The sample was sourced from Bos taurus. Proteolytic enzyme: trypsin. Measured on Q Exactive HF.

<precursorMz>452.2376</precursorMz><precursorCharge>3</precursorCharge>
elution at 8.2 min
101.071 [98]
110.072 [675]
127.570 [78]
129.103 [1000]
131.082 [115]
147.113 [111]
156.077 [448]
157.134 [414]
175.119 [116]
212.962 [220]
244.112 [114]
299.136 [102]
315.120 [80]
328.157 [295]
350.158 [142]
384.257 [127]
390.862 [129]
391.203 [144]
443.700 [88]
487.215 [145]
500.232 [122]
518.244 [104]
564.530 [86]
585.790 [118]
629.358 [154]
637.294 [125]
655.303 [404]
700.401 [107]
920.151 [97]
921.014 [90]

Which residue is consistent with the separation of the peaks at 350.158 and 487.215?
The match is histidine (H): gap 137.057, residue mass 137.059.

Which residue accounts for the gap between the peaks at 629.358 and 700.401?
The gap comes to 71.043. The residue that fits is alanine (A), residue mass 71.037.

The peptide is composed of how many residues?
14 residues.

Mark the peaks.
* 110.072 = immonium H
* 156.077 = y1
* 157.134 = a2
* 655.303 = y6
* 328.157 = y6^2+
* 629.358 = b7
* 487.215 = y4
* 350.158 = y3
* 390.862 = y12^3+
* 384.257 = b4
* 585.790 = y12^2+
* 244.112 = y4^2+
* 700.401 = b8

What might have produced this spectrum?
ALKASSAAPAHGHH (0.99)